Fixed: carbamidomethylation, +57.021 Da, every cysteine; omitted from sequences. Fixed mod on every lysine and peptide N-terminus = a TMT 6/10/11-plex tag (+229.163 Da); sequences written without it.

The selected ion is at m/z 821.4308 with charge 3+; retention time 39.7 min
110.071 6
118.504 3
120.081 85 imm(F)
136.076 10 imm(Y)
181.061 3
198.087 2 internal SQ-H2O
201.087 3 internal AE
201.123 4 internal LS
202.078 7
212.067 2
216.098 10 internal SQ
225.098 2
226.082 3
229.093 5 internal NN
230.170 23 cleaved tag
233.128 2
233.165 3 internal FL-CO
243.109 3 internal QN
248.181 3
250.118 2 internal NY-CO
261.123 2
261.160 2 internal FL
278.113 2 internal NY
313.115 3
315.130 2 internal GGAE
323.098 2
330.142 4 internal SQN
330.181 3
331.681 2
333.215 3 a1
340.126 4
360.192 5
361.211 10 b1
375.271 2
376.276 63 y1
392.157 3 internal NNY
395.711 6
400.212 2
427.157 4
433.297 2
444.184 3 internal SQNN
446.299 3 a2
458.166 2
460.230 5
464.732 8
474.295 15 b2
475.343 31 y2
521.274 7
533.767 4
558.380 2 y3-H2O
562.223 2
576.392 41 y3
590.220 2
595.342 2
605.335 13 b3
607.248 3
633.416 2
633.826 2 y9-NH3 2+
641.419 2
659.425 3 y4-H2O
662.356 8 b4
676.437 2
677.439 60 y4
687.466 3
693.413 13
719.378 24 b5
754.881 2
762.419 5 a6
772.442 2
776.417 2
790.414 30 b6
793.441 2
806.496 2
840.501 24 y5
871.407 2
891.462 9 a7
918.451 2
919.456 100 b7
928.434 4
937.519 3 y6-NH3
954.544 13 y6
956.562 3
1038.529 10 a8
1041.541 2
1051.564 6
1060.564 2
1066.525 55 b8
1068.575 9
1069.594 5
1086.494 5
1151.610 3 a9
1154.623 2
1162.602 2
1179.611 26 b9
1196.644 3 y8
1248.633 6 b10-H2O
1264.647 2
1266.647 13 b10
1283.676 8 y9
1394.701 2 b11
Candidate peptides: {"MIMGGAEFLSQNNYTTVK": "99%"}
Modified residues: only the fixed ones
Molecular formula: C103[13C]8H178N24[15N]2O32S2
Share of listed intensity explained: 81%
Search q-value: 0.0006
Source protein: DUF4595 domain-containing protein (EU348_03610, A0A411DIX2)
Stretches of unproven order: none

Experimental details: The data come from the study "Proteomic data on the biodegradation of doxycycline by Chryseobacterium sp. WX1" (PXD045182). Sampled organism(s): Chryseobacterium sp. P567. Experimental condition: strain: WX1; material: cells; time: 24 h; medium: doxycycline degradation medium. The digestion used trypsin. Note that the data were acquired on Orbitrap Exploris 480 with HCD fragmentation.